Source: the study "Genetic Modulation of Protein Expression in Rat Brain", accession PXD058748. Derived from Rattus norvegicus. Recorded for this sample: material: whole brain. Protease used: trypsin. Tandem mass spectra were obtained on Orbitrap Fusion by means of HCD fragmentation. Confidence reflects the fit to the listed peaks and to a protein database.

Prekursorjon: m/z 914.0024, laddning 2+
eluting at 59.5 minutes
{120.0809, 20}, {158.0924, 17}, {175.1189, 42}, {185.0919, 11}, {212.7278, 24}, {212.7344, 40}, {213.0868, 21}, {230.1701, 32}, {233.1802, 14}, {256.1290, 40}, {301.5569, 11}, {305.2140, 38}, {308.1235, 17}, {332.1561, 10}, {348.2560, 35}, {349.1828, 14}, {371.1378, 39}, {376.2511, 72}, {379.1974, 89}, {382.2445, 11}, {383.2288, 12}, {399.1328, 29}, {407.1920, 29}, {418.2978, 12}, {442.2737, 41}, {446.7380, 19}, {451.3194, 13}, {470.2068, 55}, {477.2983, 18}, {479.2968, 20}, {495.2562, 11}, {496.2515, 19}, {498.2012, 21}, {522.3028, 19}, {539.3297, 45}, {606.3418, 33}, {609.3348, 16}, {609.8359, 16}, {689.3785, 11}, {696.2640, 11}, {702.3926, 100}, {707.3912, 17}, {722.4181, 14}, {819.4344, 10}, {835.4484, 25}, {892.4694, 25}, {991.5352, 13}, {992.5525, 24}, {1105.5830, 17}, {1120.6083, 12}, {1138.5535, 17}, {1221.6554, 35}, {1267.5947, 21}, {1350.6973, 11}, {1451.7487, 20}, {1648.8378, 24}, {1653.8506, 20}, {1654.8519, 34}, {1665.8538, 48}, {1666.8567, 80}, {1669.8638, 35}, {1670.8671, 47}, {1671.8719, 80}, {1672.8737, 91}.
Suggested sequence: [TMTpro]-ATETQGVNLLFSSR (99%)
PTMs: a TMTpro tag on the N-terminus
Molecular formula: C73[13C]7H132N20[15N]2O26
Calculated mass: 1825.9859 Da
Cleavages seen: 12 of 13
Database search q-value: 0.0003
Observed mass: 1825.990 Da
Order not shown by the fragments: none
Identified fragments:
| m/z | ion |
|---|---|
| 376.2511 | b1 |
| 175.1189 | y1 |
| 305.2140 | tag ion |
| 1221.6554 | y11 |
| 348.2560 | a1 |
| 606.3418 | b3 |
| 892.4694 | b6 |
| 835.4484 | b5 |
| 992.5525 | y9 |
| 120.0809 | immonium F |
| 1451.7487 | y13 |
| 496.2515 | y4 |
| 477.2983 | b2 |
| 158.0924 | y1-NH3 |
| 1105.5830 | b8 |
| 707.3912 | b4 |
| 609.3348 | y5 |
| 349.1828 | y3 |
| 722.4181 | y6 |
| 991.5352 | b7 |
| 1120.6083 | y10 |
| 689.3785 | b4-H2O |
| 1350.6973 | y12 |
| 332.1561 | y3-NH3 |
| 819.4344 | y7-NH3 |